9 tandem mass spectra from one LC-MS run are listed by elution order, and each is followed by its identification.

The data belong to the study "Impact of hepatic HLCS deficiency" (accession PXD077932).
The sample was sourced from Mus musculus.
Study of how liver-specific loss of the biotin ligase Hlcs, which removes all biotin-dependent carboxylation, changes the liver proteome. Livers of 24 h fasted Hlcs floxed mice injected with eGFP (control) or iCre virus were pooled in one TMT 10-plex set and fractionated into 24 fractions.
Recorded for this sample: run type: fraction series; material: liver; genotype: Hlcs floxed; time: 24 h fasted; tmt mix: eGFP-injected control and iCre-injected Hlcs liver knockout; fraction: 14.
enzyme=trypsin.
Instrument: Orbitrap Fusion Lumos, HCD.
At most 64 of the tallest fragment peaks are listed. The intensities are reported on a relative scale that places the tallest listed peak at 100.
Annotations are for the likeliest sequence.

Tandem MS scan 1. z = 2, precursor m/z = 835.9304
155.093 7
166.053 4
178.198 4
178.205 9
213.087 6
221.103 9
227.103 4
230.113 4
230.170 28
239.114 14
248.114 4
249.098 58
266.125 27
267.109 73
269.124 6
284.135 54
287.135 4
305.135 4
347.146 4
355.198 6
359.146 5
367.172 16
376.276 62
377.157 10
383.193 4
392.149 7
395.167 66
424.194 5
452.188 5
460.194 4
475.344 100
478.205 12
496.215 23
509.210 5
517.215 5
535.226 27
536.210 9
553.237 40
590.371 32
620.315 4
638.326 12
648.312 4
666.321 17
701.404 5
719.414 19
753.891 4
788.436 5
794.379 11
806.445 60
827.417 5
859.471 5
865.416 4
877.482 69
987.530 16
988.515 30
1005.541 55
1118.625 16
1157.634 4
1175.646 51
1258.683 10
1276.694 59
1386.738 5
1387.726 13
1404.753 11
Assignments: y1 +K(tmt) (376.276), y2 +V (475.344), y3 +D (590.371), y4 +E (719.414), y5 +S (806.445), y6 +A (877.482), y7 +Q (1005.541), y8 +I (1118.625), y9 +G (1175.646), y10 +T (1276.694), y11 +Q (1404.753), b2 +(ac)-SH (267.109), b3 +Q (395.167), b4 +T (496.215), b5 +G (553.237), b6 +I (666.321), b7 +Q (794.379), b8 +A (865.416), y4-18 (701.404), y5-18 (788.436), y6-18 (859.471), y7-18 (987.530), y7-17 (988.515), y9-18 (1157.634), y10-18 (1258.683), y11-18 (1386.738), y11-17 (1387.726), b2-18 (249.098), b3-18 (377.157), b4-18 (478.205), b5-18 (535.226), b5-17 (536.210), b6-18 (648.312), a2 (239.114), a3 (367.172), a6 (638.326), prec-17^2 (827.417), int. QT (230.113), int. HQ (266.125), int. QTG-18 (269.124), int. QTG (287.135), int. HQTG (424.194), tag ion (230.170)
Assignment: (ac)-SHQTGIQASEDVK(tmt), probability 99%
Modifications: acetylation on the N-terminus and a TMT 6/10/11-plex tag on K13 | Intensity explained: 87% | Source protein: Twinfilin-1 (Twf1, Q91YR1) | Taxon: Mus musculus

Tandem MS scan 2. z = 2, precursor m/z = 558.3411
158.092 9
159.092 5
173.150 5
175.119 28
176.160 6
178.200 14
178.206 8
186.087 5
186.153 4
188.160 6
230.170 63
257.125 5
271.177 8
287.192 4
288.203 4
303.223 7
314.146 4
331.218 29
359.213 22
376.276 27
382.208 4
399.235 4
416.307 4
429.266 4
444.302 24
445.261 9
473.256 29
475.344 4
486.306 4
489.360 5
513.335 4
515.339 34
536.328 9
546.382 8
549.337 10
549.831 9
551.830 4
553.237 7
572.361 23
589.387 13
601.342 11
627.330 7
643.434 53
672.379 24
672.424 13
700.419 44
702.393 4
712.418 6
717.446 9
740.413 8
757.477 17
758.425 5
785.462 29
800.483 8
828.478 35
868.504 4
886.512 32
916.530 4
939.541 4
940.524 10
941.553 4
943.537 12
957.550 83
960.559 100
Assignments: y1 +R (175.119), y2 +I (288.203), y5 +GQQ (601.342), y6 +A (672.379), y7 +L (785.462), b1 +(tmt)-T (331.218), b2 +L (444.302), b3 +A (515.339), b4 +G (572.361), b5 +Q (700.419), b6 +Q (828.478), y1-17 (158.092), y2-17 (271.177), y3-17 (399.235), a1 (303.223), a2 (416.307), a5 (672.424), a6 (800.483), prec-18^2 (549.337), prec-17^2 (549.831), int. AGQ (257.125), int. GQQ (314.146), tag ion (230.170)
Assignment: (tmt)-TLAGQQIR, probability 99%
Modifications: a TMT 6/10/11-plex tag on the N-terminus | Intensity explained: 43% | Source protein: Aldehyde oxidase 3 (Aox3, G3X982) | Taxon: Mus musculus

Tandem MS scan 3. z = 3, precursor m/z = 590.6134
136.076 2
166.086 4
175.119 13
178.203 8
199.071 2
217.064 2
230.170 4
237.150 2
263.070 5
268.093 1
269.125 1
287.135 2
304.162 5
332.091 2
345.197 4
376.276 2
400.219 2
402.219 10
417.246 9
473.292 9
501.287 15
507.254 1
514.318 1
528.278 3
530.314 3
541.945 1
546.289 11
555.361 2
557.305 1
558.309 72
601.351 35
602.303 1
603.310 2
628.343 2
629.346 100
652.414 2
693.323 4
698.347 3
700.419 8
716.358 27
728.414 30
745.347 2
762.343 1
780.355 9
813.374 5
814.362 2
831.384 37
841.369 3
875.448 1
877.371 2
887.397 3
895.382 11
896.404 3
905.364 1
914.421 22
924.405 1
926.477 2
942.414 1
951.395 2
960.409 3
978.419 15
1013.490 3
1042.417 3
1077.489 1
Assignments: y1 +R (175.119), y2 +E (304.162), y3 +L (417.246), y4 +E (546.289), y5 +M(ox) (693.323), y6 +S (780.355), y7 +D (895.382), y8 +M(ox) (1042.417), b1 +(tmt)-D (345.197), b2 +G (402.219), b3 +V (501.287), b4 +G (558.309), b5 +A (629.346), b6 +V (728.414), b7 +M(ox) (875.448), y2-17 (287.135), y3-17 (400.219), y4-18 (528.278), y6-64 (716.358), y6-18 (762.343), y7-64 (831.384), y7-18 (877.371), y8-64 (978.419), y9-64 (1077.489), b8-64 (926.477), a3 (473.292), a4 (530.314), a5 (601.351), a6 (700.419), int. M(ox)D (263.070), tag ion (230.170)
Assignment: (tmt)-DGVGAVM(ox)DSM(ox)ELER, probability 99%
Modifications: a TMT 6/10/11-plex tag on the N-terminus, oxidation on M7 and oxidation on M10 | Intensity explained: 83% | Source protein: Elongation factor G, mitochondrial (Gfm1, Q8K0D5) | Taxon: Mus musculus

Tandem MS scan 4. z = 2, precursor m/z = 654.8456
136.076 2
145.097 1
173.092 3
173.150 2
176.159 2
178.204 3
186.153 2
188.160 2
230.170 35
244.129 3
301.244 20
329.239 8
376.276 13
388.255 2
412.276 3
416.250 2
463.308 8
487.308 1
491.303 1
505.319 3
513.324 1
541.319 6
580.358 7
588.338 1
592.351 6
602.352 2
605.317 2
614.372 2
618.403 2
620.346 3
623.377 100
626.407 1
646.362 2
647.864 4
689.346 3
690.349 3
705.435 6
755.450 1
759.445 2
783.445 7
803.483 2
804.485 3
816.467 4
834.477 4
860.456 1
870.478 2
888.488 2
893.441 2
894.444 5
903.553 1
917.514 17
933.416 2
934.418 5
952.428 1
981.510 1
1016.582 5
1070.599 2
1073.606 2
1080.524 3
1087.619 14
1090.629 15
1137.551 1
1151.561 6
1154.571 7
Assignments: y1 +K(tmt) (376.276), y2 +D (491.303), y3 +E (620.346), y6 +GTD (893.441), b1 +(tmt)-W (416.250), b4 +GTD (689.346), b6 +ED (933.416), a1 (388.255), tag ion (230.170)
Assignment: (tmt)-WGTDEDK(tmt), probability 90%
Modifications: a TMT 6/10/11-plex tag on the N-terminus and a TMT 6/10/11-plex tag on K7 | Intensity explained: 16% | Source protein: Annexin A3 (Anxa3, O35639) | Taxon: Mus musculus
Probable second peptide in the scan: (tmt)-VM(ox)ELESK(tmt), charge 2, m/z 655.38; its peaks: y2 (463.308), y3 (592.351), b3 (605.317), y4 (705.435), y5 (834.477), y6 (981.510)

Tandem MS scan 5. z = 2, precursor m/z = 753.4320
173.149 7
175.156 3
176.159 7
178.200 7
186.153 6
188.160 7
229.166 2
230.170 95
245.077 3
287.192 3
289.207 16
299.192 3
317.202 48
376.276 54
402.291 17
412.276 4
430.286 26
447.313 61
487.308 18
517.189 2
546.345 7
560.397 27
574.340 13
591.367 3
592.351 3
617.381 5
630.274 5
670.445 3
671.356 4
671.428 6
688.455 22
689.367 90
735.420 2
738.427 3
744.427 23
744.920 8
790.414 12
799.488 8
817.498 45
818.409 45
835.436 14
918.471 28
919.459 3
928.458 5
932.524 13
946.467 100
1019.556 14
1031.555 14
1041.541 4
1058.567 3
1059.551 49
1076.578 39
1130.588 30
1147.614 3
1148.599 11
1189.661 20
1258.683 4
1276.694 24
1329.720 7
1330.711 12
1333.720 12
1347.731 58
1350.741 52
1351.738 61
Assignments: y1 +K(tmt) (376.276), y2 +A (447.313), y3 +I (560.397), y4 +Q (688.455), y5 +E (817.498), y6 +D (932.524), y7 +S (1019.556), y8 +G (1076.578), y9 +L (1189.661), b1 +(tmt)-S (317.202), b2 +L (430.286), b3 +G (487.308), b4 +S (574.340), b5 +D (689.367), b6 +E (818.409), b7 +Q (946.467), b8 +I (1059.551), b9 +A (1130.588), y4-18 (670.445), y4-17 (671.428), y5-18 (799.488), y8-18 (1058.567), b2-18 (412.276), b5-18 (671.356), b7-18 (928.458), b8-18 (1041.541), a1 (289.207), a2 (402.291), a4 (546.345), a6 (790.414), a7 (918.471), a8 (1031.555), prec-18^2 (744.427), prec-17^2 (744.920), int. DE (245.077), tag ion (230.170)
Assignment: (tmt)-SLGSDEQIAK(tmt), probability 99%
Modifications: a TMT 6/10/11-plex tag on the N-terminus and a TMT 6/10/11-plex tag on K10 | Intensity explained: 75% | Source protein: Peroxisomal acyl-coenzyme A oxidase 2 (Acox2, Q9QXD1) | Taxon: Mus musculus

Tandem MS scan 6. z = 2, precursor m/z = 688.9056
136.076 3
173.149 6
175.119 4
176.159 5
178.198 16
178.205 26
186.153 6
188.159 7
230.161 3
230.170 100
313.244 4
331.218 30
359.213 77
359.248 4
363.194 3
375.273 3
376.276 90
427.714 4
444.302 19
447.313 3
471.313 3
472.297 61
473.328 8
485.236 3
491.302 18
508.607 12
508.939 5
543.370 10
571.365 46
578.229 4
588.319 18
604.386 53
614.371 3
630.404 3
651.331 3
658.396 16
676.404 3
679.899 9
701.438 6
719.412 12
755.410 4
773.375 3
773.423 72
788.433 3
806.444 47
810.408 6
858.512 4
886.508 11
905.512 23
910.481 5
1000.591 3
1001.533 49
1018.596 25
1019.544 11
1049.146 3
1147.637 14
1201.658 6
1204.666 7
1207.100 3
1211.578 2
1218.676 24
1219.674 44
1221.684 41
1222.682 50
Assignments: y1 +K(tmt) (376.276), y2 +D (491.302), y3 +L (604.386), y4 +D (719.412), y5 +S (806.444), y6 +V (905.512), y7 +L (1018.596), b1 +(tmt)-E (359.213), b2 +L (472.297), b3 +V (571.365), b4 +S (658.396), b5 +D (773.423), b6 +L (886.508), b7 +D (1001.533), y1-17 (359.248), y5-18 (788.433), y7-18 (1000.591), b5-18 (755.410), a1 (331.218), a2 (444.302), a3 (543.370), a4 (630.404), a6 (858.512), prec-18^2 (679.899), tag ion (230.170)
Assignment: (tmt)-ELVSDLDK(tmt), probability 99%
Modifications: a TMT 6/10/11-plex tag on the N-terminus and a TMT 6/10/11-plex tag on K8 | Intensity explained: 68% | Source protein: Serine protease inhibitor A3N (Serpina3n, Q91WP6) | Taxon: Mus musculus

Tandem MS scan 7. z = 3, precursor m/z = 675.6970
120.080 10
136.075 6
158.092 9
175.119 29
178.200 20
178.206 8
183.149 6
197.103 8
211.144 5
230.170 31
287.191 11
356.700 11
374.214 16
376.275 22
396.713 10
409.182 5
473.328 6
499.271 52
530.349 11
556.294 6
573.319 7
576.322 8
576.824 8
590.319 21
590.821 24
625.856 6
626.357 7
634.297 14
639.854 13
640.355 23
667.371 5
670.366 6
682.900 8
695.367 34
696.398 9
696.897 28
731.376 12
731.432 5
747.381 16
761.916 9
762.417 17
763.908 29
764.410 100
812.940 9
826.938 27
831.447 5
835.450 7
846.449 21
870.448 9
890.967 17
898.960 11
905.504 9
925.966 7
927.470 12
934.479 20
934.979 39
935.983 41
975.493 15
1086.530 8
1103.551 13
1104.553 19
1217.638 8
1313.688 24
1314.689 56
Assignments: y1 +R (175.119), y3 +QA (374.214), y5 +ME (634.297), y6 +I (747.381), y7 +V (846.449), y8 +E (975.493), y9 +Q (1103.551), y11 +PL (1313.688), y13^2 +GR (763.908), b1 +(tmt)-G (287.191), b3 +PD (499.271), b4 +G (556.294), b5^2 +R (356.700), b9^2 (590.319), b10^2 +V (639.854), b11^2 +I (696.398), b12^2 +M (761.916), y1-17 (158.092), y9-17 (1086.530), b5-17 (695.367), b6-17^2 (396.713), b7-17 (905.504), tag ion (230.170), b9^2+i (590.821)
Assignment: (tmt)-GPDGRPLQEVIMEQAR, probability 99%
Modifications: a TMT 6/10/11-plex tag on the N-terminus | Intensity explained: 40% | Source protein: Complex I intermediate-associated protein 30, mitochondrial (Ndufaf1, Q9CWX2) | Taxon: Mus musculus

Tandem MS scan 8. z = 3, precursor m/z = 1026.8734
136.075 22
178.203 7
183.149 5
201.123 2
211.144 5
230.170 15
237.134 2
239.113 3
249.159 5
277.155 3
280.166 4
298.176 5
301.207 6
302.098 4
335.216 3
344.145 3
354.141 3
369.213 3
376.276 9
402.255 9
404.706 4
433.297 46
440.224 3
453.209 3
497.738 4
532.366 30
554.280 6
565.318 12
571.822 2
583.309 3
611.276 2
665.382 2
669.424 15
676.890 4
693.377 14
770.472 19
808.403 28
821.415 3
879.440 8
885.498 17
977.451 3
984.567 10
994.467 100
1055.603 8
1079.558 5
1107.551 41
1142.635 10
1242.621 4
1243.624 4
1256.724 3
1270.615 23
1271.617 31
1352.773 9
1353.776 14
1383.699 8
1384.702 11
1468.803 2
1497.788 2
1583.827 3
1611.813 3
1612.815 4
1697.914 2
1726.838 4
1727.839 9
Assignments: y1 +K(tmt) (376.276), y2 +G (433.297), y3 +V (532.366), y4 +H (669.424), y4^2 (335.216), y5 +T (770.472), y6 +D (885.498), y7 +V (984.567), y8 +A (1055.603), y9 +S (1142.635), y9^2 (571.822), y11 +PL (1352.773), y11^2 (676.890), b1 +(tmt)-A (301.207), b2 +T (402.255), b3 +Y (565.318), b4 +Q (693.377), b5 +D (808.403), b6 +A (879.440), b7 +D (994.467), b8 +I (1107.551), b9 +Y (1270.615), b10 +I (1383.699), b12 +LD (1611.813), b13 +D (1726.838), a4 (665.382), a8 (1079.558), a9 (1242.621), int. PL-28 (183.149), int. LS (201.123), int. PL (211.144), int. HV (237.134), int. TH (239.113), int. IY-28 (249.159), int. IY (277.155), int. PLS-18 (280.166), int. PLS (298.176), int. DAD (302.098), int. LDD (344.145), int. DTH (354.141), int. PLSA (369.213), int. VDTH (453.209), int. PLSAVD (583.309), imm Y (136.075), tag ion (230.170), a9+i (1243.624), b9+i (1271.617), y11+i (1353.776), b10+i (1384.702), b12+i (1612.815)
Assignment: (tmt)-ATYQDADIYILDDPLSAVDTHVGK(tmt), probability 99%
Modifications: a TMT 6/10/11-plex tag on the N-terminus and a TMT 6/10/11-plex tag on K24 | Intensity explained: 92%

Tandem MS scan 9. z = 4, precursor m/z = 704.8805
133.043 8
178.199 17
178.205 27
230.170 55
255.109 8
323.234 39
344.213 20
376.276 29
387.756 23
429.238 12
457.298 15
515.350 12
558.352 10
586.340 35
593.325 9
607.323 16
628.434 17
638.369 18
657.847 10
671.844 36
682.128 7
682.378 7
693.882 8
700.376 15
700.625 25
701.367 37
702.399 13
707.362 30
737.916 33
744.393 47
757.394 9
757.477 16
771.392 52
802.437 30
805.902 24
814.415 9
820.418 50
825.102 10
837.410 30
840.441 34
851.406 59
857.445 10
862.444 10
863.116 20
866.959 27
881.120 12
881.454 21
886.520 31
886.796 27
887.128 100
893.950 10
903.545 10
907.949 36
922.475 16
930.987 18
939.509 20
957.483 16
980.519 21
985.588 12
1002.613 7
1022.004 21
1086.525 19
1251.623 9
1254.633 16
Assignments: y1 +K(tmt) (376.276), y3^2 +LR (323.234), y4^2 +E (387.756), y5 +E (903.545), y6 +V (1002.613), y7^2 +L (558.352), y8^2 +C(cam) (638.369), y9^2 +Q (702.399), y10^2 +A (737.916), y11^2 +E (802.437), y12^2 +E (866.959), y13^2 +Q (930.987), y14^2 +V (980.519), y16^3 +DR (744.393), y18^3 +IE (825.102), b1 +(tmt)-N (344.213), b2 +I (457.298), b3 +E (586.340), b4 +D (701.367), b5^2 +R (429.238), b8^2 +VQE (607.323), b9^2 +E (671.844), b10^2 +A (707.362), b11^2 +Q (771.392), b12^2 +C(cam) (851.406), b13^2 +L (907.949), b14^2 +V (957.483), b15^2 +E (1022.004), b16^2 +E (1086.525), b18^3 +LR (814.415), y2-17 (515.350), y3-17 (628.434), y4-17 (757.477), y5-17 (886.520), y6-17 (985.588), y9-17^2 (693.882), y13-17^2 (922.475), b5-17 (840.441), b6-17 (939.509), prec-18^4 (700.376), prec-17^4 (700.625), imm C(cam) (133.043), tag ion (230.170)
Assignment: (tmt)-NIEDRVQEEAQC(cam)LVEELRK(tmt), probability 99%
Modifications: a TMT 6/10/11-plex tag on the N-terminus, carbamidomethylation on C12 and a TMT 6/10/11-plex tag on K19 | Intensity explained: 70%